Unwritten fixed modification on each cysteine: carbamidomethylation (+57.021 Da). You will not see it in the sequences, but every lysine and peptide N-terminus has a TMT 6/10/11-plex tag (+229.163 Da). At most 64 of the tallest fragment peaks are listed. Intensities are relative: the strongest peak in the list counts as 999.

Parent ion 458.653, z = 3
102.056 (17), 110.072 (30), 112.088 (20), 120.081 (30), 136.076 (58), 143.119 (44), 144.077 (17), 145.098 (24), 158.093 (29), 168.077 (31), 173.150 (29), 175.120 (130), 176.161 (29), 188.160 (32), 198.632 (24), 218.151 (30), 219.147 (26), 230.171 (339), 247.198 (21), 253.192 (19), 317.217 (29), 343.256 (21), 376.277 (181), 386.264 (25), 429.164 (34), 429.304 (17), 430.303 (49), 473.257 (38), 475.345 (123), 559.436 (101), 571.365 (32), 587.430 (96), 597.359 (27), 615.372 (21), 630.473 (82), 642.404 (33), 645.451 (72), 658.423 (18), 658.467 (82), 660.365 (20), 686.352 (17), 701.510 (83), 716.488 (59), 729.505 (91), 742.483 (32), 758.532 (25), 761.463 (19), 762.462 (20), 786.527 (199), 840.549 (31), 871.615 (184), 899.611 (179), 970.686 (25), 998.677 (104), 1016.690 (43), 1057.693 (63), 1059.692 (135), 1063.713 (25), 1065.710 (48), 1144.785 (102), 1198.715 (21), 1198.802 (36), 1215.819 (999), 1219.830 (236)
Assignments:
y(1)	376.277
y(2)	475.345
y(4)	645.451
y(5)	716.488
b(1)	587.430
b(2)	658.467
b(3)	729.505
b(4)	786.527
b(5)	899.611
b(6)	998.677
a(1)	559.436
a(2)	630.473
a(3)	701.510
a(4)	758.532
a(5)	871.615
a(6)	970.686
tag ion	230.171
Shortlist:
#1 KAAGIVK - 0.99
PTMs: only the fixed ones
Formula: C55[13C]12H119N12[15N]3O14
Monoisotopic mass: 1372.9375 Da
Bonds covered: 6 of 6
Source protein: Large ribosomal subunit protein uL22 (rplV, Q0K624)
Location: 42-48
Organism: Cupriavidus necator
Neutral mass: 1372.937 Da
Order not shown by the fragments: none

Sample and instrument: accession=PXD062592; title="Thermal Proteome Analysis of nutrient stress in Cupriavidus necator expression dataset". The sample was sourced from Cupriavidus necator H16. Sample conditions: strain: H16; material: cells. Enzymatic digestion was performed using trypsin. Acquisition was done on Q Exactive. Charge deconvolution was applied to those fragments whose charge was readable.